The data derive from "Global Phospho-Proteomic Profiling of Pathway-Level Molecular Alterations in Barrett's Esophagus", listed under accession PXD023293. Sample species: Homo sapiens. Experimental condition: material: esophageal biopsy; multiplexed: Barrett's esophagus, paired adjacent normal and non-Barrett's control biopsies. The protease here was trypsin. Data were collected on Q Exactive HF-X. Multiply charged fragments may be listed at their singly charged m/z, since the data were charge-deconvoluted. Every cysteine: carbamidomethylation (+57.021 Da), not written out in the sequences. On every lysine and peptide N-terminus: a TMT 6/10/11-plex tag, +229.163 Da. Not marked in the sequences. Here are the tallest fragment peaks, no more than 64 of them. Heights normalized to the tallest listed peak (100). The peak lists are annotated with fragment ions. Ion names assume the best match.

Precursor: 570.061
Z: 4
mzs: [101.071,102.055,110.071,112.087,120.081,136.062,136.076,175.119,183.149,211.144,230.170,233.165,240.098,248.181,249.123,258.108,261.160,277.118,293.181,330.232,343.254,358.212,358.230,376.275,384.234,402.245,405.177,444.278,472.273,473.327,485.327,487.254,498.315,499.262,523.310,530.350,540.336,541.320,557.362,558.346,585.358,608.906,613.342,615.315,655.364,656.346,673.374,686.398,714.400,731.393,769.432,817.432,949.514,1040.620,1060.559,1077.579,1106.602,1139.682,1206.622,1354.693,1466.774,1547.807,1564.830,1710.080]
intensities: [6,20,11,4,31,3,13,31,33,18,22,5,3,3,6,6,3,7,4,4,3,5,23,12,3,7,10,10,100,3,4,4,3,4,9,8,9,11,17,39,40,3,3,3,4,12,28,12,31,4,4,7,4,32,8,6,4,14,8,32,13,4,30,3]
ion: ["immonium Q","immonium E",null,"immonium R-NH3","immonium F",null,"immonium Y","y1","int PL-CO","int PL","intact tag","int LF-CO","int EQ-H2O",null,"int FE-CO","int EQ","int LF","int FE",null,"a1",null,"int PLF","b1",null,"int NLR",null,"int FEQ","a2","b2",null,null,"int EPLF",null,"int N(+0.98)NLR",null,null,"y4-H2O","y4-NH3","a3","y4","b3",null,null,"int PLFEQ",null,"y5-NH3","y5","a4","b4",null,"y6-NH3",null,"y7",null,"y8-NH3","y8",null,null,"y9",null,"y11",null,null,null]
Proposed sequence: QNLEPLFEQYIN(+0.98)NLRR, probability 0.99
Modifications: deamidation on N12 | Elemental formula: C99[13C]4H162N27[15N]O30 | Intensity explained: 75% | Measured neutral mass: 2276.215 Da | Order not shown by the fragments: L6-F7, Y10-I11, N13-R15